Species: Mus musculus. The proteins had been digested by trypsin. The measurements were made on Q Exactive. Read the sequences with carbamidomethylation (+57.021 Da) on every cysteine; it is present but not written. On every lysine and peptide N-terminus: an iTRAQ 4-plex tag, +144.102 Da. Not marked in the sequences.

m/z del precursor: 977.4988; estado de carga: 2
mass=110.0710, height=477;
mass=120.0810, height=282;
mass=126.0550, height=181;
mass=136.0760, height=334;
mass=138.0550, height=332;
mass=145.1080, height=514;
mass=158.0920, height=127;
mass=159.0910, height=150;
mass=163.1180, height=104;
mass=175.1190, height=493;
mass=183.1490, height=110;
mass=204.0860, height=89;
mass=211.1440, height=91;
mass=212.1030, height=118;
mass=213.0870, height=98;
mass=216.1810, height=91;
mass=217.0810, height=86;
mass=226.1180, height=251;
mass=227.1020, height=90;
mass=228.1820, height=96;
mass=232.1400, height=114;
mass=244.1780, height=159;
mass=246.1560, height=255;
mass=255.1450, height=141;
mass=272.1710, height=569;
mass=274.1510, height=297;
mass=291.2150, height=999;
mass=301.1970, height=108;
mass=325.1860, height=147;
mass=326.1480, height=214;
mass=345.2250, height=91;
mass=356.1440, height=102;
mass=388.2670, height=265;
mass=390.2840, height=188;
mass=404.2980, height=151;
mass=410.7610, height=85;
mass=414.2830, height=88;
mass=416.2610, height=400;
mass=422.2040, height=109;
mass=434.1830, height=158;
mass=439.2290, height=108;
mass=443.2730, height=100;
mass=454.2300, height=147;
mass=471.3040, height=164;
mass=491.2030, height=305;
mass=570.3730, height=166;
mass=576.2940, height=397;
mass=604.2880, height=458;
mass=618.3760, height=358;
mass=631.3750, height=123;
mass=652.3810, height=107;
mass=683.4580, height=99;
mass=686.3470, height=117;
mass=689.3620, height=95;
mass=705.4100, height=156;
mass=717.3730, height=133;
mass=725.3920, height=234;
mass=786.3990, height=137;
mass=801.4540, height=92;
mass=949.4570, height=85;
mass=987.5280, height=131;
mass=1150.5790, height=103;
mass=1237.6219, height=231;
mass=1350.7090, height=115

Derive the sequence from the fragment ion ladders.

The precursor at m/z 977.4988, charge 2+, has a neutral mass of 1952.983 Da.

y fragments, read from the C-terminus, starting with one water and one proton (19.018):
y1 175.1190: +156.1012 = R
y2 272.1710: +97.0520 = P
y(n) 725.3920: +453.2210 = a gap, left open
y(n) 987.5280: +262.1360 = possibly V + Y (order not shown)
y(n) 1150.5790: +163.0510 = Y
y(n) 1237.6219: +87.0429 = S
y(n) 1350.7090: +113.0871 = L/I
From the end of the y ladder to the whole peptide (MH+): 603.28 = a gap, left open

b ions, from the N-terminus, starting at a proton (1.007):
b1 274.1510: +273.1437 = E with the terminal +144.10
b2 434.1830: +160.0320 = C(+57.02)
b3 491.2030: +57.0200 = G
b4 604.2880: +113.0850 = L/I
b5 717.3730: +113.0850 = L/I

That gives ECGLLSY(262.1360 Da)(453.2210 Da)PR; these steps do not settle the rest. L is written for L/I.

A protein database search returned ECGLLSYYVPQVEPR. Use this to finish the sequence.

YV weighs 262.132, for the gap of 262.1360.
PQVE weighs 453.222, for the gap of 453.2210.
Whole peptide: calculated 1952.979 Da, measured 1952.983.

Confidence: confident
Peak labels: 175.1190 = y(1); 272.1710 = y(2); 725.3920 = y(6); 987.5280 = y(8); 1150.5790 = y(9); 1237.6219 = y(10); 1350.7090 = y(11); 274.1510 = b(1); 434.1830 = b(2); 491.2030 = b(3); 604.2880 = b(4); 717.3730 = b(5); 158.0920 = y(1)-NH3; 255.1450 = y(2)-NH3; 786.3990 = b(6)-H2O; 949.4570 = b(7)-H2O; 246.1560 = a(1); 576.2940 = a(4); 325.1860 = int(VPQ); 454.2300 = int(PQVE); 136.0760 = imm. Y; 145.1080 = whole tag